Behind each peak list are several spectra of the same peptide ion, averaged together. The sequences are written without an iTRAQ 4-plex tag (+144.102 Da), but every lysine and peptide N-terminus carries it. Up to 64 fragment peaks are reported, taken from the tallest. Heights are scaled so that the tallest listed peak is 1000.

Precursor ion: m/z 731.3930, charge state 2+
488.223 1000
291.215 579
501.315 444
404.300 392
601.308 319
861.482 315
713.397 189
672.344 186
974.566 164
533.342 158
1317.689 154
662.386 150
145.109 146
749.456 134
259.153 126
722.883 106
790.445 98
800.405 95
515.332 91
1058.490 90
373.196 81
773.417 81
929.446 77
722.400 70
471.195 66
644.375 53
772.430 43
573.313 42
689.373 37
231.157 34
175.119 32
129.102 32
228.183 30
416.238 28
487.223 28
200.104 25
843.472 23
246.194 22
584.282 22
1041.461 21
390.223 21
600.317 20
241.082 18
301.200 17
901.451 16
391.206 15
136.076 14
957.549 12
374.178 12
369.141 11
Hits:
1. NNDIAQEEIK 0.99
Mods: only the fixed ones | Molecular formula: C56[13C]6H104N16[15N]2O22 | Calculated mass: 1460.7715 Da | Stretches of unproven order: none
Assignments: y1 291.215, y2 404.300, y3 533.342, y4 662.386, y5 790.445, y6 861.482, y7 974.566, b1 259.153, b2 373.196, b3 488.223, b4 601.308, b5 672.344, b6 800.405, b7 929.446, b8 1058.490, y3-18 515.332, y4-18 644.375, y5-18 772.430, y5-17 773.417, y6-18 843.472, b3-17 471.195, b4-17 584.282, b8-17 1041.461, a1 231.157, a4 573.313, a7 901.451, precursor-17^2 722.883, int. AQ 200.104, whole tag 145.109

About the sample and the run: Sample origin: Plasmodium falciparum. Fragmented by HCD.